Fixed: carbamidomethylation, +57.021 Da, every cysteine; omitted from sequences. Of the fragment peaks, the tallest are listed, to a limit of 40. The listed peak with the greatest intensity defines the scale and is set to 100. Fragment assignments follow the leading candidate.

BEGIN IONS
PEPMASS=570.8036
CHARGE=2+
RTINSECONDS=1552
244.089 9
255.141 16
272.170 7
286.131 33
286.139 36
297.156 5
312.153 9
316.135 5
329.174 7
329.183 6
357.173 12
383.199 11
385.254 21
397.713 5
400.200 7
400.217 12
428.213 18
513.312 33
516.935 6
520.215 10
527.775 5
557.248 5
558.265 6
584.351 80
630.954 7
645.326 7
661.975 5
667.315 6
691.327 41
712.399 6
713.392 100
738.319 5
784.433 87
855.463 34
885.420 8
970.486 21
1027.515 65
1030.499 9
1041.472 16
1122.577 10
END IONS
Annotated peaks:
255.141  y2-NH3
272.170  y2
286.139  b3
329.183  a4
357.173  b4
385.254  y3
400.217  a5
428.213  b5
513.312  y4
557.248  b6
584.351  y5
713.392  y6
784.433  y7
855.463  y8
970.486  y9
1027.515  y10
Potential peptides: {"LGDAAEAQLPR": "firm"}
Modifications: none; Chemical formula: C48H81N15O17; Error: -0.7 ppm; Explained intensity: 70%; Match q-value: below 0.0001; Protein match: Protein ImuB (imuB, B8H428); Residues: 130-140; Organism: Caulobacter vibrioides

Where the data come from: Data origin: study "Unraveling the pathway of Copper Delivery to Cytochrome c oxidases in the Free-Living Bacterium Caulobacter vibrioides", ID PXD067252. The origin of the sample is Caulobacter vibrioides NA1000. The sample: strain: NA1000; material: whole cells. Protein cleavage by trypsin. Measured on timsTOF Pro.